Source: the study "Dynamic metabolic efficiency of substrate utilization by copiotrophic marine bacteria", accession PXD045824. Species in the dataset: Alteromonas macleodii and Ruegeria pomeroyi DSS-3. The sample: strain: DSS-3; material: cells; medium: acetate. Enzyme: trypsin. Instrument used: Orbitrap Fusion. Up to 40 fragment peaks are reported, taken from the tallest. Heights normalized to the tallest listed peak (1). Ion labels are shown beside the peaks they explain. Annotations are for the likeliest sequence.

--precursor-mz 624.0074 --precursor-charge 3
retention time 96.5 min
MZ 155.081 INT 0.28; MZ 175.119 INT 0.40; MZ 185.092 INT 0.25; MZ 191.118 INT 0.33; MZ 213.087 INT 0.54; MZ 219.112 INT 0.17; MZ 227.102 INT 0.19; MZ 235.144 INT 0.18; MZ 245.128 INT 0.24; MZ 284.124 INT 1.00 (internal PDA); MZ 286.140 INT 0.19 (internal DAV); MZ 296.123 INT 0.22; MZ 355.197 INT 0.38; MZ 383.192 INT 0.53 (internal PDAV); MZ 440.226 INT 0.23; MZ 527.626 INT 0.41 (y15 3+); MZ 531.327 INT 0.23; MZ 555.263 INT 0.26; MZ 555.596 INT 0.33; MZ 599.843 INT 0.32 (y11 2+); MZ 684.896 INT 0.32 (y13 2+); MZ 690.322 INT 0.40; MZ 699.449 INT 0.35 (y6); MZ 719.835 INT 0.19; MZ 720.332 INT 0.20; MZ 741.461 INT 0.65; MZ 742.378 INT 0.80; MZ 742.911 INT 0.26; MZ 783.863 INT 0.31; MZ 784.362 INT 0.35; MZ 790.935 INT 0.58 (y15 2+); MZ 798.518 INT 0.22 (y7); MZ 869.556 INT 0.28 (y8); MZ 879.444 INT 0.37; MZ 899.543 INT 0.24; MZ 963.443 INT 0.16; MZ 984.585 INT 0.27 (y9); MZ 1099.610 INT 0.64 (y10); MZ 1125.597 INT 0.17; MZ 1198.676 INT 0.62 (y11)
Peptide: AAFPDAVVDDAVSRPVLK [highly likely, 90%]
Monoisotopic mass: 1868.9996 Da
Error: +0.4 ppm
Intensity explained: 41%
Bonds covered: 8 of 17
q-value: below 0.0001
Observed mass: 1869.000 Da